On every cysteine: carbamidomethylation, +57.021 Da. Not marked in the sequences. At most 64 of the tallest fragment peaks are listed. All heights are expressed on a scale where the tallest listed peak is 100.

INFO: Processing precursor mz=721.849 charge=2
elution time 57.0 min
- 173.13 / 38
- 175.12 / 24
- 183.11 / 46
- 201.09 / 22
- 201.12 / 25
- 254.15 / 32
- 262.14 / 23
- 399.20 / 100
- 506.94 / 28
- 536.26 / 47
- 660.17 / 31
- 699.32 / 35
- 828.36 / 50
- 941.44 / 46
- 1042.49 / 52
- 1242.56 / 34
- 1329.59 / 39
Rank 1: ISAETLEYHHDK - 99%
Explained intensity: 88%
Bond coverage: 9 of 11
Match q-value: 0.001
Protein: Superoxide dismutase [Fe] (sodB, P53641)
Neutral mass: 1441.683 Da
Residues the ladder does not order: A3-E4, D11-K12
Fragment ions: 173.13 [a2]; 183.11 [b2-H2O]; 201.09 [int(AE)]; 201.12 [b2]; 254.15 [b3-H2O]; 262.14 [y2]; 399.20 [y3]; 536.26 [y4]; 699.32 [y5]; 828.36 [y6]; 941.44 [y7]; 1042.49 [y8]; 1242.56 [y10]; 1329.59 [y11]

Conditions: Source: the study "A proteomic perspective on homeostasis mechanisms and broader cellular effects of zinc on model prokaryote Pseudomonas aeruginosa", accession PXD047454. Species of origin: Pseudomonas aeruginosa PAO1. Experimental condition: material: cells; medium: M9 minimal medium; time: 16 h (mid-log phase). Digestion enzyme: trypsin. The spectra were recorded on Q Exactive.